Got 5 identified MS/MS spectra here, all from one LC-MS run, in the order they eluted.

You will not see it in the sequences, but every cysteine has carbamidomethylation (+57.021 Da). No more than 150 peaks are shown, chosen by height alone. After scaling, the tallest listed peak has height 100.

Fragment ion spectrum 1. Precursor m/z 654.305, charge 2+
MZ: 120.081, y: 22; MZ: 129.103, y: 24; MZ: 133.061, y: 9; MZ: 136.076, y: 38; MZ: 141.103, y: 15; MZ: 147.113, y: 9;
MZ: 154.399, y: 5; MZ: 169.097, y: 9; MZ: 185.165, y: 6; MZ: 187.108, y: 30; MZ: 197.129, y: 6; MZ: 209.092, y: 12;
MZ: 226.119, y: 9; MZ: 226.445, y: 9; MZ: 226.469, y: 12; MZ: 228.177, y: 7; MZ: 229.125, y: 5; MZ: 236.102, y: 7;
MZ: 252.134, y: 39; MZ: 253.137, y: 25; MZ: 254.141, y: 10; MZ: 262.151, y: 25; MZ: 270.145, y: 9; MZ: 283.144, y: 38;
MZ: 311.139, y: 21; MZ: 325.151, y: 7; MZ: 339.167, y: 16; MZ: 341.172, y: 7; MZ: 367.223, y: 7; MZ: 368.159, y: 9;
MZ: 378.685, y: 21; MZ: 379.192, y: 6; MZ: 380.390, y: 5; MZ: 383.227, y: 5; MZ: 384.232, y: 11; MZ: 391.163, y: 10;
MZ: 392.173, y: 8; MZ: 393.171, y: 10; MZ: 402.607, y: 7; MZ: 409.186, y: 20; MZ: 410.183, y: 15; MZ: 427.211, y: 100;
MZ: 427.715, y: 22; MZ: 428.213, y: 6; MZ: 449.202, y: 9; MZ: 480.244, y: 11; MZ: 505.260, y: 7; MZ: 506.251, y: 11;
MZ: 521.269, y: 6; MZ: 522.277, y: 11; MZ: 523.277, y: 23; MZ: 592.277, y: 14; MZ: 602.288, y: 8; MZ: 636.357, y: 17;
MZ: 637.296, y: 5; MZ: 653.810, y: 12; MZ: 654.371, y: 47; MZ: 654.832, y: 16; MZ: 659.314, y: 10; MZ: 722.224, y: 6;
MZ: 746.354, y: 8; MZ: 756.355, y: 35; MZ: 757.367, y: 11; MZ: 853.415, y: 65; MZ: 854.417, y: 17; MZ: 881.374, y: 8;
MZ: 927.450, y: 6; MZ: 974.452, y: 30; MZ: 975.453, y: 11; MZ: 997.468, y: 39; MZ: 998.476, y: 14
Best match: YFGSPPGGPADSR (firm)
Formula: C58H82N16O19
Monoisotopic mass: 1306.5942 Da
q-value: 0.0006
Annotation:
120.081: immonium F
136.076: immonium Y
141.103: internal PA-CO
169.097: internal PA
226.119: internal GPA
252.134: internal PPG
262.151: y(2)
283.144: a(2)
311.139: b(2)
339.167: internal GSPP
368.159: b(3)
378.685: y(8)++
427.211: y(9)++
427.715: y(9)++ iso1
428.213: y(9)++ iso2
602.288: y(6)
659.314: y(7)
756.355: y(8)
853.415: y(9)
854.417: y(9) iso1
997.468: y(11)
998.476: y(11) iso1

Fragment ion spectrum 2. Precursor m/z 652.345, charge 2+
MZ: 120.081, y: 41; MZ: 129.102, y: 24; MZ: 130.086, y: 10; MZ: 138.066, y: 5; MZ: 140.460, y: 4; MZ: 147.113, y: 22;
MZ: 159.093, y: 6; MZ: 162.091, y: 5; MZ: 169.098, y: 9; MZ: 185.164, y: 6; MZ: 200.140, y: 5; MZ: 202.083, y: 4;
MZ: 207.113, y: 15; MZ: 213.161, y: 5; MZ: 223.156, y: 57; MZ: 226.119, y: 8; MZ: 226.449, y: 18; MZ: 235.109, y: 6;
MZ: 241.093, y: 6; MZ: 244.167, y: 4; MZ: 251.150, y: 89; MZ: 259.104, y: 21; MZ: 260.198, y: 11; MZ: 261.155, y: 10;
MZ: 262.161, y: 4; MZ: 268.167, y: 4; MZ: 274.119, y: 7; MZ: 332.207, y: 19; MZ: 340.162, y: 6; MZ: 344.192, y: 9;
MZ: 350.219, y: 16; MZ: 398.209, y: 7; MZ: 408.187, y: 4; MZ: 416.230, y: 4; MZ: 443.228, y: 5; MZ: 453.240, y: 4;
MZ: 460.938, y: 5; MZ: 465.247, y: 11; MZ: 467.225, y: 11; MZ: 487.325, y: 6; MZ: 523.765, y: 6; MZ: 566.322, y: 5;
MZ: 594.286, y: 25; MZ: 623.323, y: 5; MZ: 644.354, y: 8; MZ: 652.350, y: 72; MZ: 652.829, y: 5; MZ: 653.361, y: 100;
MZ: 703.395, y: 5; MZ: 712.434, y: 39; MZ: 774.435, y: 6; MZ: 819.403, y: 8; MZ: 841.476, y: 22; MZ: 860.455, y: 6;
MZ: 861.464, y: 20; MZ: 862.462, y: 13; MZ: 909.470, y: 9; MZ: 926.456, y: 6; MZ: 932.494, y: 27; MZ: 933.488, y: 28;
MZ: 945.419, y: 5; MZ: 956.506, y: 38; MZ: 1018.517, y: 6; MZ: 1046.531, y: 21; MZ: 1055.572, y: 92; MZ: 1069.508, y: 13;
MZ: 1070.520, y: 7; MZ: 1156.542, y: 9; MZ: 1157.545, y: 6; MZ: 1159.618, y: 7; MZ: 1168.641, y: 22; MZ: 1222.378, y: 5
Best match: GSNIASATELVNK (firm)
Formula: C54H94N16O21
Monoisotopic mass: 1302.6779 Da
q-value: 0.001
Annotation:
129.102: y(1)-H2O
130.086: y(1)-NH3
147.113: y(1)
241.093: b(3)-H2O
259.104: b(3)
261.155: y(2)
262.161: y(2) iso1
443.228: b(5)
703.395: y(6)
774.435: y(7)
861.464: y(8)
862.462: y(8) iso1
926.456: b(10)-H2O
932.494: y(9)
1159.618: y(11)

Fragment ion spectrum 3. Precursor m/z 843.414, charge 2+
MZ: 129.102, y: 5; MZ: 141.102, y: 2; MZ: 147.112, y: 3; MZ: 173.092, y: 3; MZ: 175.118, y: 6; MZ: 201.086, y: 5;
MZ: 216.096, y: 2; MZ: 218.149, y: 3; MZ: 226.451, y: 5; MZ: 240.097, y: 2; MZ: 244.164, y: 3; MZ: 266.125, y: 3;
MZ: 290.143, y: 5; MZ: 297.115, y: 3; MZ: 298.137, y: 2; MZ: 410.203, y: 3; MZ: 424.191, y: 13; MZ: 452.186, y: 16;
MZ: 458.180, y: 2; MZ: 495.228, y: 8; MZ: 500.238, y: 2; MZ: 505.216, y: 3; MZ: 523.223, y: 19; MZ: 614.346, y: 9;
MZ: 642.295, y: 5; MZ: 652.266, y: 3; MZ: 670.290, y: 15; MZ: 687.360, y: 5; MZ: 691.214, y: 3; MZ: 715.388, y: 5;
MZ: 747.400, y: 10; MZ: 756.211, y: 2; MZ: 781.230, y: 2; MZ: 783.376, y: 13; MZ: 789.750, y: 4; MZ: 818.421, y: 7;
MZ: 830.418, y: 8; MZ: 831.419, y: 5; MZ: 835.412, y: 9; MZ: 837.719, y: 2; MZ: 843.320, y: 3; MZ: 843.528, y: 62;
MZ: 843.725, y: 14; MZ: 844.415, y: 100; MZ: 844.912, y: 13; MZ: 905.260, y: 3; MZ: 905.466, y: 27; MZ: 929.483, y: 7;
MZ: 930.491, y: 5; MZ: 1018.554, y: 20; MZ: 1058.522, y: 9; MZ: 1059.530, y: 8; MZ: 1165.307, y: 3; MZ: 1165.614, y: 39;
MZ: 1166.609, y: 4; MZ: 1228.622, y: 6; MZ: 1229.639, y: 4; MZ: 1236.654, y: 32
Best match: AEEQGLEVDTPAEVAK (firm)
Formula: C71H116N18O29
Monoisotopic mass: 1684.8156 Da
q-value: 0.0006
Annotation:
129.102: y(1)-H2O
147.112: y(1)
173.092: a(2)
201.086: b(2)
218.149: y(2)
458.180: b(4)
614.346: y(6)
715.388: y(7)
830.418: y(8)
831.419: y(8) iso1
929.483: y(9)
930.491: y(9) iso1
1058.522: y(10)
1059.530: y(10) iso1
1228.622: y(12)

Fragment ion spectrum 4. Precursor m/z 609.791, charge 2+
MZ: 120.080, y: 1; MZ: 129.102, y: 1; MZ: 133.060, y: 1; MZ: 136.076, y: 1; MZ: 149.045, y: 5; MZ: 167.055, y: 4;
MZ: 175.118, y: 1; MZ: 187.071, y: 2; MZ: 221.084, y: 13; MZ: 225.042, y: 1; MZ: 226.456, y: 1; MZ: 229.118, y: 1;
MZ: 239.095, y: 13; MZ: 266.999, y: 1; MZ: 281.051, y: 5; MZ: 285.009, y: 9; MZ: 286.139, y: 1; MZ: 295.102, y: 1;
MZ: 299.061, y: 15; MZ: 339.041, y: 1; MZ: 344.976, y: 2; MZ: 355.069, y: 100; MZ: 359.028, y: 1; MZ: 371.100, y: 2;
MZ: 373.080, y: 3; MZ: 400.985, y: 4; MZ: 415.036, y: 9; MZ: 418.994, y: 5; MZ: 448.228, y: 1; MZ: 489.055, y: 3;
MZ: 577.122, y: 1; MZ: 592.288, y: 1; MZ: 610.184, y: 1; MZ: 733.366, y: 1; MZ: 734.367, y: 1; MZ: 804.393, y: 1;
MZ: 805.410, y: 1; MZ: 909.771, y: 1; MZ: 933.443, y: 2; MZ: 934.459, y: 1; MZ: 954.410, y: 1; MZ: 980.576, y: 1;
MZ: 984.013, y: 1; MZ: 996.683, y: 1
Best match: DAVEAGIDSWR (good)
Formula: C52H79N15O19
Monoisotopic mass: 1217.5677 Da
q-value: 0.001
Annotation:
175.118: y(1)
187.071: b(2)
286.139: b(3)
448.228: y(3)
733.366: y(6)
734.367: y(6) iso1
804.393: y(7)
933.443: y(8)

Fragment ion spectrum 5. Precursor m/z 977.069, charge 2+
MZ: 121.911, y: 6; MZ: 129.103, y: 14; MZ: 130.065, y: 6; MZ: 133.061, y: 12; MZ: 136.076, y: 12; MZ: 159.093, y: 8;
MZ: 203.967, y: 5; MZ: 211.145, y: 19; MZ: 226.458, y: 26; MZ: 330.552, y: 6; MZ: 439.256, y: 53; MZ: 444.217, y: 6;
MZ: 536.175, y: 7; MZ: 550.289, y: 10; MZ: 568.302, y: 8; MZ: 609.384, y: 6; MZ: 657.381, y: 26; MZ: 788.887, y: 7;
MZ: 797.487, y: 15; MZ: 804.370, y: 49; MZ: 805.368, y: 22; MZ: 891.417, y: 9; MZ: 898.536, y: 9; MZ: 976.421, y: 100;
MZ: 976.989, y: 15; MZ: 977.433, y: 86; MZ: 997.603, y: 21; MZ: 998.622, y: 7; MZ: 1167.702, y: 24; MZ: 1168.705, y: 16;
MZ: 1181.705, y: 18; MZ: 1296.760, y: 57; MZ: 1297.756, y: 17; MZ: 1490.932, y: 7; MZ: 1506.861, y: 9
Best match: KISGLQGLTVGIEPLLDLS (good)
Formula: C88H153N21O28
Monoisotopic mass: 1952.1194 Da
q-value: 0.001
Annotation:
439.256: internal PLLD
657.381: y(6)
797.487: b(8)
898.536: b(9)
997.603: b(10)
1167.702: b(12)
1168.705: b(12) iso1
1296.760: b(13)
1297.756: b(13) iso1

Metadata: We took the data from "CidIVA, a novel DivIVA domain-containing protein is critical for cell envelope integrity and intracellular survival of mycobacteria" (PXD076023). The study examines the function of DivIVA-domain proteins of Mycobacterium smegmatis, here the interaction partners of Msm5083 in lipid biogenesis. Anti-FLAG immunoprecipitates from a strain expressing 3XFLAG-tagged Msm5083 and from a control strain carrying the empty 3XFLAG vector, both grown 12 h, were compared in four biological replicates each. The peptides come from proteins digested with trypsin. Tandem mass spectra were obtained on orbitrap by means of HCD fragmentation.